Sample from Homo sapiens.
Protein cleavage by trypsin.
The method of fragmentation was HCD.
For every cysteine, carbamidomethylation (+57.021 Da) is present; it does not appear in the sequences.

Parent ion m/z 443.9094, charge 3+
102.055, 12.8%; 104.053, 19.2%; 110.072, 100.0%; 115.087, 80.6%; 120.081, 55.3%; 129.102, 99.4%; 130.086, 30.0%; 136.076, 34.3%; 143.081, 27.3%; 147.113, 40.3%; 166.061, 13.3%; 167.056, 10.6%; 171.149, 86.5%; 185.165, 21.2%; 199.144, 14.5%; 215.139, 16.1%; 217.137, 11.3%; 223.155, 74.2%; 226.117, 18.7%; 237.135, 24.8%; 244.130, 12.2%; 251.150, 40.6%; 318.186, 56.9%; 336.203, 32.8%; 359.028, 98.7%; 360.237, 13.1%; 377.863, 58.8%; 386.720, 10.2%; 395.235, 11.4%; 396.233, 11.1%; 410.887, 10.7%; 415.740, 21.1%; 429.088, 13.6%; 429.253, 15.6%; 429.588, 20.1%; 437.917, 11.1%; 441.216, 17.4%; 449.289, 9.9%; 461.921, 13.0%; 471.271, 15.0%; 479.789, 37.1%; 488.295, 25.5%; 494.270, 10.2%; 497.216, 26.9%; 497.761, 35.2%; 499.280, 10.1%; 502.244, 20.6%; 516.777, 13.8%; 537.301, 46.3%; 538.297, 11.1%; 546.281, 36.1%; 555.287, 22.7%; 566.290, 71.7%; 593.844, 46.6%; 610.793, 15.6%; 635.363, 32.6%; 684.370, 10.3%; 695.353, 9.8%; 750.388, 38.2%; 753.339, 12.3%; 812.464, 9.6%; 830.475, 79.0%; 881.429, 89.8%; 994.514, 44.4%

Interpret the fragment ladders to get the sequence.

The precursor ion at m/z 443.9094 carries charge 3+, so its neutral mass is 1328.706 Da.

We read the y series from the C-terminus, starting from water plus a proton (19.018):
y1 147.113: +128.095 = K
y3 360.237: +213.124 = a mass that would fit G + R, or N + V
y4 488.295: +128.058 = Q
y5 635.363: +147.068 = F
y6 750.388: +115.025 = D
y7 881.429: +131.041 = M
y8 994.514: +113.085 = L/I
Subtract the last y ion from the whole peptide (MH+): 335.20 = residues not identified by this step

Stepping through the b ions from the N-terminus, beginning from a proton (1.007):
b2 199.144: +198.137 = perhaps V + V
b3 336.203: +137.059 = H
b4 449.289: +113.086 = L/I
b6 695.353: +246.064 = a mass that would fit D + M

Partial sequence: [gap 198.137]HLMDFQ[gap 213.124]K. L = Leu or Ile.

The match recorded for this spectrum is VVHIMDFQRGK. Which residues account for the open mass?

198.137 = VV (calculated 198.137)
213.124 = RG (calculated 213.123)
Whole peptide: calculated 1328.702 Da, measured 1328.706.

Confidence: 0.99
Peaks accounted for: 147.113 is y1, 360.237 is y3, 488.295 is y4, 635.363 is y5, 318.186 is y5^2+, 750.388 is y6, 881.429 is y7, 441.216 is y7^2+, 994.514 is y8, 497.761 is y8^2+, 566.290 is y9^2+, 377.863 is y9^3+, 410.887 is y10^3+, 199.144 is b2, 336.203 is b3, 449.289 is b4, 695.353 is b6, 129.102 is y1-H2O, 130.086 is y1-NH3, 471.271 is y4-NH3, 555.287 is b9-NH3^2+, 171.149 is a2, 223.155 is int(HI-CO), 237.135 is int(VH), 251.150 is int(HI), 497.216 is int(HIMD), 104.053 is immonium M, 110.072 is immonium H, 120.081 is immonium F